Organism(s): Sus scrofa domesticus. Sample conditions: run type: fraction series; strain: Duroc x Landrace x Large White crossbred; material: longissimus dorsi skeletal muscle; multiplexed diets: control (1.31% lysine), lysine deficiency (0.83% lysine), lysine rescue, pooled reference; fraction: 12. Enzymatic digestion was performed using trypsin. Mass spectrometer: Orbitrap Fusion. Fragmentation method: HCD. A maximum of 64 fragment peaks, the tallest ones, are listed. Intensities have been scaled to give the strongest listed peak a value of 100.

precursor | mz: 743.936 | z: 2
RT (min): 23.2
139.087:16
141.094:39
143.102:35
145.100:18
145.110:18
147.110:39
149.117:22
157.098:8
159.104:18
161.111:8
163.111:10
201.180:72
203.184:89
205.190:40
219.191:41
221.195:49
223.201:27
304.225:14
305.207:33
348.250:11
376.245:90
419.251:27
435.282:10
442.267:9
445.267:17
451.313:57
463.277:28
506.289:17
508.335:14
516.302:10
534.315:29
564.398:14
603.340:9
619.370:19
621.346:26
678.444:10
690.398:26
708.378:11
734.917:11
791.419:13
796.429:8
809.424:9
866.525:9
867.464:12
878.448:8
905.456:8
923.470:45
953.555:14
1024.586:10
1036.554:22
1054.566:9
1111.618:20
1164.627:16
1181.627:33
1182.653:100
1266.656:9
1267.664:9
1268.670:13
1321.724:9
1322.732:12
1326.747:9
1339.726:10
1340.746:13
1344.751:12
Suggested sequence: (itraq8)-ASASSTNLK(itraq8)
Certainty: 99%
Elemental formula: C49[13C]14H111N17[15N]2O21
Cleavages seen: 8 of 8
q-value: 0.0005
Observed mass: 1485.857 Da
Cleavage: one end was not made by the enzyme
Labelled peaks:
m/z 348.250: a1
m/z 376.245: b1
m/z 435.282: a2
m/z 445.267: b2-H2O
m/z 451.313: y1
m/z 463.277: b2
m/z 516.302: b3-H2O
m/z 534.315: b3
m/z 564.398: y2
m/z 603.340: b4-H2O
m/z 621.346: b4
m/z 678.444: y3
m/z 708.378: b5
m/z 734.917: parent-H2O^2+
m/z 791.419: b6-H2O
m/z 809.424: b6
m/z 866.525: y5
m/z 905.456: b7-H2O
m/z 923.470: b7
m/z 953.555: y6
m/z 1024.586: y7
m/z 1036.554: b8
m/z 1111.618: y8